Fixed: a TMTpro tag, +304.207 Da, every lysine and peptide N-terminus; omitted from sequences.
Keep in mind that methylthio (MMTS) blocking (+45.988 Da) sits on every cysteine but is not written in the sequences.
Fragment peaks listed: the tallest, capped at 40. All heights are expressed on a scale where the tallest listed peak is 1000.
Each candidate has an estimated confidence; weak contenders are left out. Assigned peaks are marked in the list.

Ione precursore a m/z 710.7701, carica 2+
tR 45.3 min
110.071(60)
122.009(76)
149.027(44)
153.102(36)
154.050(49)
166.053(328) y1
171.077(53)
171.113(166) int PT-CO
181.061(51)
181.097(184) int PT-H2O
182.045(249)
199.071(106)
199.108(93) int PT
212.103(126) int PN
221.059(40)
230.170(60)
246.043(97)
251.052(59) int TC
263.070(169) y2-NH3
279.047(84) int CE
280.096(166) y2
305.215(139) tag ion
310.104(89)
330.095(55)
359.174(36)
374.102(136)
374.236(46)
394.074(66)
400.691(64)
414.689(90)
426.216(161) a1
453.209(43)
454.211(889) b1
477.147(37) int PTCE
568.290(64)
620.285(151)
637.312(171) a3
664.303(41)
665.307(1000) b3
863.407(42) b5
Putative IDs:
#1 CPNPTCENM[Oxidation] (very strong)
PTMs: oxidation on M9 | Molecular formula: C48[13C]7H90N12[15N]2O19S5 | Calculated mass: 1419.5286 Da | Precursor mass error: -2.1 ppm | Matched intensity: 68% | Cleavages seen: 5 of 8 | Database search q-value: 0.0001 | Species: Homo sapiens | Precursor neutral mass: 1419.526 Da | Peptide ends: one end was not made by the enzyme

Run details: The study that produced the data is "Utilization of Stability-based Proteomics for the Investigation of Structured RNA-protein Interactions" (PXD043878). The sample comes from Homo sapiens. Conditions of this sample: strain: LNCaP; material: nuclear lysate. Enzyme: trypsin. Fragmentation: HCD; instrument: Orbitrap Exploris 480.